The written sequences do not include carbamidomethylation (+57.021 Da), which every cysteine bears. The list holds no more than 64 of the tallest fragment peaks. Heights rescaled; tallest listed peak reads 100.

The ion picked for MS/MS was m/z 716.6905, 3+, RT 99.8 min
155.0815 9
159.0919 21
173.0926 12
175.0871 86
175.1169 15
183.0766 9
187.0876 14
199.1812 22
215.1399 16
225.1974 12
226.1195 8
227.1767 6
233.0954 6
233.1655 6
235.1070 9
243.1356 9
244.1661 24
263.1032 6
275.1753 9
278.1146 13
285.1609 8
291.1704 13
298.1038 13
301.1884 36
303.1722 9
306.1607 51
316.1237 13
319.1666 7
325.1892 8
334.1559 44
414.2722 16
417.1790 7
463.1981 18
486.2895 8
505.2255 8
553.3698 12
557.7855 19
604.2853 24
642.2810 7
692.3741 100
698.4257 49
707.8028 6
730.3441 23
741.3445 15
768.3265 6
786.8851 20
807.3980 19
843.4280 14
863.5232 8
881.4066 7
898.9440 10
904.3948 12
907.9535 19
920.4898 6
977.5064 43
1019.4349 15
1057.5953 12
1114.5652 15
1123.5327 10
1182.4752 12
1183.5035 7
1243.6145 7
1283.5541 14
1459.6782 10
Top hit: FWEIISEEHGIDPTGVYR
ID confidence: fairly confident, 90%
Next best: -
Formula: C99H142N24O30
Theoretical neutral mass: 2147.0324 Da
Precursor mass error: +8.0 ppm
Share of listed intensity explained: 46%
Bond coverage: 11 of 17
Species: Bombyx mori
Residues the ladder does not order: F1-W2, S6-E7, P13-Y17
Ion assignments:
y6: 692.3741
a2: 306.1607
b2: 334.1559
y9: 977.5064
y13++: 730.3441
internal II-CO: 199.1812
imm. W: 159.0919
y14++: 786.8851
y16++: 907.9535
y10++: 557.7855
y7: 807.3980
b3: 463.1981
internal EI-CO: 215.1399
y1: 175.1169
y10: 1114.5652
y15++: 843.4280
y16-H2O++: 898.9440
y13: 1459.6782
internal EI: 243.1356
y11: 1243.6145
internal II: 227.1767
y8: 920.4898

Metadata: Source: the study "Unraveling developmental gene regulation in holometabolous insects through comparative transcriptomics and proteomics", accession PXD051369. The sample was sourced from Bombyx mori. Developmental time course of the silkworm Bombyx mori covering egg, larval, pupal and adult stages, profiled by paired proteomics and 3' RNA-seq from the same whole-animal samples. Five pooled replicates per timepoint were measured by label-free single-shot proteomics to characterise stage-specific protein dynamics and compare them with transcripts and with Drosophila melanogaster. Experimental condition: material: whole animal; time: pupa, day 3 post-pupation; stage: pupa. Digestion of the proteins employed trypsin. Instrument = Orbitrap Exploris 480; fragmentation = HCD.